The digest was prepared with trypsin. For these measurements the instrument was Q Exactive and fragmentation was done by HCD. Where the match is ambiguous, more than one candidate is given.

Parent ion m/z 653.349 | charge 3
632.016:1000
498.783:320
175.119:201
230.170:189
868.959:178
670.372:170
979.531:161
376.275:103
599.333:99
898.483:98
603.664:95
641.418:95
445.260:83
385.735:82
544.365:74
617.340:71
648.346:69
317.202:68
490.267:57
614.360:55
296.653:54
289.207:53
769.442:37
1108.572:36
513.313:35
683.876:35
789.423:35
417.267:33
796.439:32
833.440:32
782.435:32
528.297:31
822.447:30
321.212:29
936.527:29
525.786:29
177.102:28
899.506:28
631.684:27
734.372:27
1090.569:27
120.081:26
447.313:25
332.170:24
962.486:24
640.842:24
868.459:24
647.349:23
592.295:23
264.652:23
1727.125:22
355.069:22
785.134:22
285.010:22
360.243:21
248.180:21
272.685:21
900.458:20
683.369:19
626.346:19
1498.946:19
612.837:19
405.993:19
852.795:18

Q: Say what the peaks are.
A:
175.12	y1
230.17	tag ion
289.21	a1
317.20	b1
385.74	y6(2+)
417.27	a2
445.26	b2
490.27	y8-NH3(2+)
498.78	y8(2+)
513.31	y4
528.30	b3-CH4SO
592.30	b3
599.33	b4-CH4SO
612.84	y10(2+)
614.36	y5
632.02	parent-CH4SO(3+)
647.35	parent-H2O(3+)
670.37	b5-CH4SO
683.88	y12(2+)
734.37	b5
769.44	b6-CH4SO
833.44	b6
898.48	b7-CH4SO
899.51	y7
962.49	b7
979.53	y8-NH3
1108.57	y9-NH3

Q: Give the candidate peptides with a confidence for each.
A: (tmt)-SQM(ox)AAVEPERTPLQR [confident, 99%]